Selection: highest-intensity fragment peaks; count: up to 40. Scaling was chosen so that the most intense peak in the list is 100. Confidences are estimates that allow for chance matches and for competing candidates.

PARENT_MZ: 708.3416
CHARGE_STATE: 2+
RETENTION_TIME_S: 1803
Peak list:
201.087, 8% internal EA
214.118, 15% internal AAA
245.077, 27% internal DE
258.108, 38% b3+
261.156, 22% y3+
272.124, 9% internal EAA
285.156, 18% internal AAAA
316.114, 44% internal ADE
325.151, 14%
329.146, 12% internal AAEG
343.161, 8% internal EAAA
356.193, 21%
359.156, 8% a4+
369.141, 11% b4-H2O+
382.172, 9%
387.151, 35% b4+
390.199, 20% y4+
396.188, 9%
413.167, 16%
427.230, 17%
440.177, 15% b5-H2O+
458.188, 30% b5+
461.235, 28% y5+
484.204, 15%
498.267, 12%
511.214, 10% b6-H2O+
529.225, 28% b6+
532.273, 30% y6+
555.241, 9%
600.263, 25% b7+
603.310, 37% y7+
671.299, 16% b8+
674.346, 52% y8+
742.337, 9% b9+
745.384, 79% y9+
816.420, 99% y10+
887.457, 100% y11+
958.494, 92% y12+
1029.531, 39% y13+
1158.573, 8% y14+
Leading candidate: AADEAAAAAAAAAEGGK
Chance of being right: 0.99
Modified residues: none
Molecular formula: C57H94N18O24
Monoisotopic mass: 1414.6688 Da
Mass error: -0.1 ppm
Bonds covered: 12 of 16
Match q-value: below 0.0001
Taxon: Chaetomium thermophilum
Neutral mass: 1414.669 Da

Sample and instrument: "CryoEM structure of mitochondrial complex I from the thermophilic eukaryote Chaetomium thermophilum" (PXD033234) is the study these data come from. Source organism: Thermochaetoides thermophila. Recorded for this sample: material: purified mitochondrial complex I. The peptides come from proteins digested with trypsin. Acquired on Orbitrap Fusion Lumos with HCD.